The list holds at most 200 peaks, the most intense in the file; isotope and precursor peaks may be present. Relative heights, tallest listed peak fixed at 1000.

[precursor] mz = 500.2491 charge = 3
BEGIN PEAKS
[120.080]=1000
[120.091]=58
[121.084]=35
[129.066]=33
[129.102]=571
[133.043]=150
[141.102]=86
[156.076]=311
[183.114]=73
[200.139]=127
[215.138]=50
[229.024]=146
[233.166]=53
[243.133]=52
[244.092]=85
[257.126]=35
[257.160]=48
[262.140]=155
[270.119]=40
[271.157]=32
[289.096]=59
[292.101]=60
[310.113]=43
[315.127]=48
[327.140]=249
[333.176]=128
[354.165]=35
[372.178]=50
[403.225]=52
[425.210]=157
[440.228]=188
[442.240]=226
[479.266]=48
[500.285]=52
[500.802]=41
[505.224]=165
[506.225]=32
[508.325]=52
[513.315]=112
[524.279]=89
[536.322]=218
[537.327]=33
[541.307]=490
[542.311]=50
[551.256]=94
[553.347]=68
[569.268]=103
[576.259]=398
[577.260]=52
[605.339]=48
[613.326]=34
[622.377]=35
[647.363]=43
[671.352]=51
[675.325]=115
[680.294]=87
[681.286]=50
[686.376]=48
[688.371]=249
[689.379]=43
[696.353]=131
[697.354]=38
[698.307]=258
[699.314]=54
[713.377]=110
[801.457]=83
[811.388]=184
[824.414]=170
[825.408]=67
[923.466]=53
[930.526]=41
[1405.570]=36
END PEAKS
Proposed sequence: KFFLC[+57.0215]QVAGDAKD
P(correct): 0.99
Formula: C67H103N17O20S | Precursor mass error: -2.1 ppm | Matched intensity: 35% | Backbone bonds with an ion: 7 of 12 | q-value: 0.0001 | Protein's organism: Homo sapiens | Residues the ladder does not order: K1-L4, G9-D10, K12-D13
Interpreted peaks:
- 120.080: imm F
- 121.084: imm F M+1
- 133.043: imm C(cam)
- 244.092: AGD internal
- 262.140: y2
- 315.127: AGDA internal
- 333.176: y3
- 505.224: y5
- 506.225: y5 M+1
- 508.325: a4
- 536.322: b4
- 537.327: b4 M+1
- 576.259: y6
- 577.260: y6 M+1
- 675.325: y7
- 696.353: b5
- 697.354: b5 M+1
- 824.414: b6

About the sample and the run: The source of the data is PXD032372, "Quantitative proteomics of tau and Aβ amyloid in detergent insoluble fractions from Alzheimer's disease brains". Sample: Homo sapiens. Sample details: material: frontal cortex; clinical group: Alzheimer's disease. Digestion: Lys-N. MS/MS on Orbitrap Eclipse, fragmentation by HCD.